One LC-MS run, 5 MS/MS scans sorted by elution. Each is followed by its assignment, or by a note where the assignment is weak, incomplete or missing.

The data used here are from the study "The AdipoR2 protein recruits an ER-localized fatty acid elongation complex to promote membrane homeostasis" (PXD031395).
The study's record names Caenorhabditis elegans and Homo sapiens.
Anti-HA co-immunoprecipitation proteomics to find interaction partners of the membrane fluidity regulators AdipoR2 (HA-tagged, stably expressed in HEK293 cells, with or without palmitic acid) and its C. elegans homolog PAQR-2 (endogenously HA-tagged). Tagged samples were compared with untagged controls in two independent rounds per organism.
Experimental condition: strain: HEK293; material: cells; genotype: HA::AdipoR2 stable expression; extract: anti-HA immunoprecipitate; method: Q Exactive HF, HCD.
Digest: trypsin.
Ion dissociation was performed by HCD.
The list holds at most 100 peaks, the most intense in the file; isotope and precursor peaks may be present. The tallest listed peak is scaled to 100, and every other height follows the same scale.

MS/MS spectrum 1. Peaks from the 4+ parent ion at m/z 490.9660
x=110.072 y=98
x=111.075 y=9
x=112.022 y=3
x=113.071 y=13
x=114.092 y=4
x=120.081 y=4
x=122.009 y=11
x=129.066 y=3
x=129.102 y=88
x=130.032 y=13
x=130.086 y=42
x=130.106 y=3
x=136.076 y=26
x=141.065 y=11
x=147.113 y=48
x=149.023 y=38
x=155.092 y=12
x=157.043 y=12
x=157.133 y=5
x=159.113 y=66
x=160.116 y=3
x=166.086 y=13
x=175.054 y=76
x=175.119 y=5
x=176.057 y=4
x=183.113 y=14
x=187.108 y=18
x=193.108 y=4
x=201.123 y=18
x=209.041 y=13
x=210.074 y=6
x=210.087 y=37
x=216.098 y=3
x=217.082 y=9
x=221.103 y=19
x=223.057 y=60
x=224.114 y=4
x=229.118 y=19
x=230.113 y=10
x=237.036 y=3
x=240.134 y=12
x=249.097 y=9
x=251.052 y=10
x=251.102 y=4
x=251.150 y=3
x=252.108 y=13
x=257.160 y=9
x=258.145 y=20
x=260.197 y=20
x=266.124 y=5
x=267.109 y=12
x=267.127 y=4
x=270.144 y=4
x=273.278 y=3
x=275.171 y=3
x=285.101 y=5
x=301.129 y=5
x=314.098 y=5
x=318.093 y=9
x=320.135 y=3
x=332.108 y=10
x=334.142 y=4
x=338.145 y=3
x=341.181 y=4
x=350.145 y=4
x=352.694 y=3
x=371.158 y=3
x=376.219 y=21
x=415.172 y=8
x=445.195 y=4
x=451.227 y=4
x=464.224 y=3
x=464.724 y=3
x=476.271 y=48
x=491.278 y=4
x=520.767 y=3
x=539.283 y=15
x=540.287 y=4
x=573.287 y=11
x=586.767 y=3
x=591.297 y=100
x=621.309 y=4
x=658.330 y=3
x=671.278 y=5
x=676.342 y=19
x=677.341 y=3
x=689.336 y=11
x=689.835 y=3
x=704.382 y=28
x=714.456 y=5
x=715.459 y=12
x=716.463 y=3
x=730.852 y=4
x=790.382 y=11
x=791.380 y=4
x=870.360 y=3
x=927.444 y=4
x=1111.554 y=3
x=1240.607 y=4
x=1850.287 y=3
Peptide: TC[+45.9877]SVM[+15.9949]HEALHNHYTQK
Confidence: high, 98%
Error: -2.1 ppm
Cleavages seen: 12 of 15
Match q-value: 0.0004
Stretches of unproven order: T1-C2, S3-M5
Peak annotations: y1 (147.113) | y2 (275.171) | y3 (376.219) | y4 (539.283) | y4^2 (270.144) | y5 (676.342) | y6 (790.382) | y7 (927.444) | y7^2 (464.224) | y8^2 (520.767) | y9 (1111.554) | y10 (1240.607) | y11^2 (689.336) | b2 (251.052) | y1-H2O (129.102) | y1-NH3 (130.086) | y2-H2O (257.160) | y2-NH3 (258.145) | y5-H2O (658.330) | a2 (223.057) | internal-HEA-H2O (320.135) | internal-SVM[+15.9949] (334.142) | internal-HEA (338.145) | internal-NHY (415.172) | internal-HEAL (451.227) | Imm-H (110.072) | Imm-Y (136.076) | Imm-H M+1 (111.075) | y1-H2O M+1 (130.106) | y7^2 M+1 (464.724) | y4 M+1 (540.287) | y5 M+1 (677.341) | y11^2 M+1 (689.835) | y6 M+1 (791.380)

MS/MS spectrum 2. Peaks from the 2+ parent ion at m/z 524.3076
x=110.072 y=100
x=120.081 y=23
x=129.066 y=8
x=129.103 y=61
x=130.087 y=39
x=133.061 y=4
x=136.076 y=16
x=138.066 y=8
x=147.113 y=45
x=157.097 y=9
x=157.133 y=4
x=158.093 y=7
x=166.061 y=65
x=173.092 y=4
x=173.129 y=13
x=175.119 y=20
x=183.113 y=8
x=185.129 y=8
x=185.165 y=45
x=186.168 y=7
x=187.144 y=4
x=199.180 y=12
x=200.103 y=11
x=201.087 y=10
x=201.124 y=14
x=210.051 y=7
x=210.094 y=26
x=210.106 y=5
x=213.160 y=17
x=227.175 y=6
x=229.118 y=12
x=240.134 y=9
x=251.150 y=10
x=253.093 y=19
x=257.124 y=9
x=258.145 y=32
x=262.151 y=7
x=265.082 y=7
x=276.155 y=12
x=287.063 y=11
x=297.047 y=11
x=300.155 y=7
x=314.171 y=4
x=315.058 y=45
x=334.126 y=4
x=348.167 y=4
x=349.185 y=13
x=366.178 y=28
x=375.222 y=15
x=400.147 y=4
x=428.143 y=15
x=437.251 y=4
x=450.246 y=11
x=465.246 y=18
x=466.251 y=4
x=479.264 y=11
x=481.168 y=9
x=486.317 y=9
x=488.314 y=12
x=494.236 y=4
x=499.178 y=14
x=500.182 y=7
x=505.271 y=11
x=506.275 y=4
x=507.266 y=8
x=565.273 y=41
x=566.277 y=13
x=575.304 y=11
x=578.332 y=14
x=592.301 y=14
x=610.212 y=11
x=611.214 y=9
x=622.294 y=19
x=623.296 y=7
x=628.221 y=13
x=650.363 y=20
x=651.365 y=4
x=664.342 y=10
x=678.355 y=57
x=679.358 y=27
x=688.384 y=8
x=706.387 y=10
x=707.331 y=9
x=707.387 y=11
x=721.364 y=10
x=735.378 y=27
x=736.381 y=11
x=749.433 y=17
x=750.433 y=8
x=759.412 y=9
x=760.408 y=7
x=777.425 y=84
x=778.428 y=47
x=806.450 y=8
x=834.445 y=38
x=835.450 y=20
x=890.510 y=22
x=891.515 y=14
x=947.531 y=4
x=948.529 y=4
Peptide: not identified

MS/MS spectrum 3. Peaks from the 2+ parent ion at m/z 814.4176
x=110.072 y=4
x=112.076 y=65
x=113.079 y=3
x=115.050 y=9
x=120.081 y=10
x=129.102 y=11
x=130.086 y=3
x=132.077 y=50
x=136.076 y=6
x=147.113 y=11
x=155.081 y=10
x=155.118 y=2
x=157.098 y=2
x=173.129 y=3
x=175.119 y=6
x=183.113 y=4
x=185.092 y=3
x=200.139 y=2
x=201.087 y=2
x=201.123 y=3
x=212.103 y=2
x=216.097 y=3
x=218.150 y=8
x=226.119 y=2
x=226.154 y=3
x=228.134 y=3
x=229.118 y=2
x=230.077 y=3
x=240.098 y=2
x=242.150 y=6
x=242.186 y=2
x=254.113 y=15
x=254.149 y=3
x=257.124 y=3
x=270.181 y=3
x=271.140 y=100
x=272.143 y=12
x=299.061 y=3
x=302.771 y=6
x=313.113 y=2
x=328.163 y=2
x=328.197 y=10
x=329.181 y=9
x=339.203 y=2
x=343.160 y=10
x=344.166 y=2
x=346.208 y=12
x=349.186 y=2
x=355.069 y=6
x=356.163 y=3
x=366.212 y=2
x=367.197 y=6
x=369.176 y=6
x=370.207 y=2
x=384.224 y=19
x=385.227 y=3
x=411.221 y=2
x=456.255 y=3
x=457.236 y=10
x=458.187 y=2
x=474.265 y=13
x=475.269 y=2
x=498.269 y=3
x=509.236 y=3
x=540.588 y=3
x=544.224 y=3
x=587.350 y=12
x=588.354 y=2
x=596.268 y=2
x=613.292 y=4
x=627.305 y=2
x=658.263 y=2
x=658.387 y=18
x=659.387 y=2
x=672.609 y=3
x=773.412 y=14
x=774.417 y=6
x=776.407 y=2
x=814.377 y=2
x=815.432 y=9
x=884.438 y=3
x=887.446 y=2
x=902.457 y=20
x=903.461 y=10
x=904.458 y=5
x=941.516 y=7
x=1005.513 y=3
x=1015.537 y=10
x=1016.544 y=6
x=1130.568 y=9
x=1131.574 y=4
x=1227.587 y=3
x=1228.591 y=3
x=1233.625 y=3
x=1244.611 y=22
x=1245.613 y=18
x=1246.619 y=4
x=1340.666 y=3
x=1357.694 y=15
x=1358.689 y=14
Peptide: NK[+27.9949]LNDLEDALQQAK
Confidence: fairly high, 90%
Error: -0.4 ppm
Cleavages seen: 12 of 13
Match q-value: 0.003
Stretches of unproven order: N1-K2
Peak annotations: y1 (147.113) | y2 (218.150) | y3 (346.208) | y4 (474.265) | y5 (587.350) | y6 (658.387) | y7 (773.412) | y8 (902.457) | y9 (1015.537) | y10 (1130.568) | y11 (1244.611) | y12 (1357.694) | b2 (271.140) | b3 (384.224) | b4 (498.269) | b5 (613.292) | y1-H2O (129.102) | y1-NH3 (130.086) | y2-H2O (200.139) | y2-NH3 (201.123) | y3-H2O (328.197) | y3-NH3 (329.181) | y4-H2O (456.255) | y4-NH3 (457.236) | y11-NH3 (1227.587) | y12-NH3 (1340.666) | b2-NH3 (254.113) | b3-H2O (366.212) | b3-NH3 (367.197) | b5-NH3 (596.268) | internal-LN (228.134) | internal-DL (229.118) | internal-ND (230.077) | internal-LQ (242.150) | internal-K[+27.9949]L-CO (242.186) | internal-QQ (257.124) | internal-K[+27.9949]L (270.181) | internal-QQA (328.163) | internal-LND (343.160) | internal-LQQ (370.207) | b2 M+1 (272.143) | internal-LND M+1 (344.166) | b3 M+1 (385.227) | y4 M+1 (475.269) | y5 M+1 (588.354) | y6 M+1 (659.387) | y7 M+1 (774.417) | y8 M+1 (903.461) | y8 M+2 (904.458) | y9 M+1 (1016.544) | y10 M+1 (1131.574) | y11-NH3 M+1 (1228.591) | y11 M+1 (1245.613) | y11 M+2 (1246.619) | y12 M+1 (1358.689)

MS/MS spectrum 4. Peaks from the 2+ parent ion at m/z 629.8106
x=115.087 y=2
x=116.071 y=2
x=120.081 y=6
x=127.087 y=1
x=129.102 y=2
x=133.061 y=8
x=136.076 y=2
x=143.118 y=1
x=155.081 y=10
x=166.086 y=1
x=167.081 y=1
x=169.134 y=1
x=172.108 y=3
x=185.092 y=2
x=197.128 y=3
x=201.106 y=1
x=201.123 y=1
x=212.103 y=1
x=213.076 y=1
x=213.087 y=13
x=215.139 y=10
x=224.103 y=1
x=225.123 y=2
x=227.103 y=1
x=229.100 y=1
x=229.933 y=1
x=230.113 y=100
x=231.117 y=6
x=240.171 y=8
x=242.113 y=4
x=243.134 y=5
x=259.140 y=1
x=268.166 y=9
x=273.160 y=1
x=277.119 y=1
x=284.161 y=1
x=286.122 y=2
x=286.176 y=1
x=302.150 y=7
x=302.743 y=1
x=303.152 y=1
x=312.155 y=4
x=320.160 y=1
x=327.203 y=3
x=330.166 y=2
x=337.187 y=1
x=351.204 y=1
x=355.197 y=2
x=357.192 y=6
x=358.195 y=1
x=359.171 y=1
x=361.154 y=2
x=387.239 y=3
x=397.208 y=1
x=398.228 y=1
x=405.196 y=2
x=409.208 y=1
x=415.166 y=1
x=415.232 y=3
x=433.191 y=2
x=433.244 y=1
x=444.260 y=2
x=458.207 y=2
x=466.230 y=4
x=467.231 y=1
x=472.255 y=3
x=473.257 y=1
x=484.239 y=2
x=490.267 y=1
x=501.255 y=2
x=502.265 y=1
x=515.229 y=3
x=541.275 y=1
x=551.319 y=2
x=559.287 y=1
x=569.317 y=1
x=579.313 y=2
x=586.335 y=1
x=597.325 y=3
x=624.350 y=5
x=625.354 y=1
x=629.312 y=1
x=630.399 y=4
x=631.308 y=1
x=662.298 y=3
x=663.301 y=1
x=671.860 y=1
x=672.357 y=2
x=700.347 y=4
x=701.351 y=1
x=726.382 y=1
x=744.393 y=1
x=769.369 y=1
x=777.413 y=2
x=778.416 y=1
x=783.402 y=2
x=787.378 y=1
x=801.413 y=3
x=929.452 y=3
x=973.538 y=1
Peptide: ELSPGIFGPMPN
Confidence: high, 99%
Error: +0.2 ppm
Cleavages seen: 9 of 11
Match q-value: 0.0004
Stretches of unproven order: E1-L2, P4-G5
Peak annotations: y1 (133.061) | y2 (230.113) | y3 (361.154) | y4 (458.207) | y5 (515.229) | y6 (662.298) | y9 (929.452) | b2 (243.134) | b3 (330.166) | b5 (484.239) | b6 (597.325) | b7 (744.393) | b8 (801.413) | y2-H2O (212.103) | y2-NH3 (213.087) | b2-H2O (225.123) | b3-H2O (312.155) | b4-H2O (409.208) | b5-H2O (466.230) | b6-H2O (579.313) | b7-H2O (726.382) | b8-H2O (783.402) | a2 (215.139) | internal-PG-CO (127.087) | internal-PG (155.081) | internal-SP-H2O (167.081) | internal-SP (185.092) | internal-PM-CO (201.106) | internal-LS (201.123) | internal-SPG-H2O (224.103) | internal-PM (229.100) | internal-SPG (242.113) | internal-PGI (268.166) | internal-GPM (286.122) | internal-FGP (302.150) | internal-LSPG (355.197) | internal-PGIF (415.232) | internal-FGPM (433.191) | internal-PGIFG (472.255) | Imm-F (120.081) | y2 M+1 (231.117) | internal-FGP M+1 (303.152) | b5-H2O M+1 (467.231) | internal-PGIFG M+1 (473.257) | y6 M+1 (663.301)

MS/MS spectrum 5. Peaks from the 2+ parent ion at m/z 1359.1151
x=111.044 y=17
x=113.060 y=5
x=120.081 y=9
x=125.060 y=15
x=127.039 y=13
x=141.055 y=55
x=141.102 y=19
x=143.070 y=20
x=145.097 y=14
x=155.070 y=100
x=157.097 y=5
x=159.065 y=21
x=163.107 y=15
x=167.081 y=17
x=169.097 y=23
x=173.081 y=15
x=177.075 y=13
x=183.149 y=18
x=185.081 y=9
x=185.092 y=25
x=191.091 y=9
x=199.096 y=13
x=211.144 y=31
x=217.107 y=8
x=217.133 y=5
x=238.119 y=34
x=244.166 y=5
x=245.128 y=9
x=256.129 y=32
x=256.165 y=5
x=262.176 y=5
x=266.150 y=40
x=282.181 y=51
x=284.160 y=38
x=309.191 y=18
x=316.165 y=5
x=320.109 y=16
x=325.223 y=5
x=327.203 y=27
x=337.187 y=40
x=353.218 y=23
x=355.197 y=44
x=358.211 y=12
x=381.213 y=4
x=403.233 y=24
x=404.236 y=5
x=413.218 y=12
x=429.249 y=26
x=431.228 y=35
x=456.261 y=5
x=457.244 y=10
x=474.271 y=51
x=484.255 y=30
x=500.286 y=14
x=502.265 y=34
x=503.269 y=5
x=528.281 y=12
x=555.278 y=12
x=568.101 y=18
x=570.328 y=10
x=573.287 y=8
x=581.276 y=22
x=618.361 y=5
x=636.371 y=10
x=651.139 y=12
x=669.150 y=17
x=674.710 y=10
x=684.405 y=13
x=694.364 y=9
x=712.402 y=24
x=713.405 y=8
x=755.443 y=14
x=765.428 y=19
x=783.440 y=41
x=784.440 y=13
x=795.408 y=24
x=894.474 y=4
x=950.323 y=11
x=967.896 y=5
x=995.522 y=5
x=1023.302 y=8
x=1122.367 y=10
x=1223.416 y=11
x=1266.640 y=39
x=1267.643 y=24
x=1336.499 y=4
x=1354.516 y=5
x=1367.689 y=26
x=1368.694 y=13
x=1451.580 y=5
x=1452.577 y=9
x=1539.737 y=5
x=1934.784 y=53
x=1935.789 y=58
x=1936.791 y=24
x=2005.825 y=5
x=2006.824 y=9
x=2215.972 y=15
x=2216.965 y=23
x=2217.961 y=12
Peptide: none found